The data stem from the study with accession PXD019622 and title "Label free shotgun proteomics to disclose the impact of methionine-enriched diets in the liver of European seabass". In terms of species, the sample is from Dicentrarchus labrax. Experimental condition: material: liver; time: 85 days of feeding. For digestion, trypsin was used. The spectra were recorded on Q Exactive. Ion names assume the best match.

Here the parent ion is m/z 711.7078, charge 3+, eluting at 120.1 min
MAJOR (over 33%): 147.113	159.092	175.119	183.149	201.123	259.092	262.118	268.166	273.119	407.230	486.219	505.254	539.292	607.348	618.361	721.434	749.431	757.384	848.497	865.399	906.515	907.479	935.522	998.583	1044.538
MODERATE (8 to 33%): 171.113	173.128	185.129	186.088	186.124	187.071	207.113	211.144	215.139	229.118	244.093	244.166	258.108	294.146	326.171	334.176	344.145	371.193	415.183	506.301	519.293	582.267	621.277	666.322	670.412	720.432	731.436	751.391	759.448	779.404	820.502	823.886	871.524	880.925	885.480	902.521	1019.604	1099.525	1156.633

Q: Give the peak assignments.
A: y8 at 848.497 | y3 at 407.230 | y9 at 935.522 | y1 at 147.113 | y5 at 607.348 | b3 at 273.119 | y2 at 294.146 | y9-CH4SO at 871.524 | b11 at 1099.525 | y4 at 506.301 | y6 at 720.432

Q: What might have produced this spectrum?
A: SGQPITTEDLGVSGALTVLM(ox)K - firm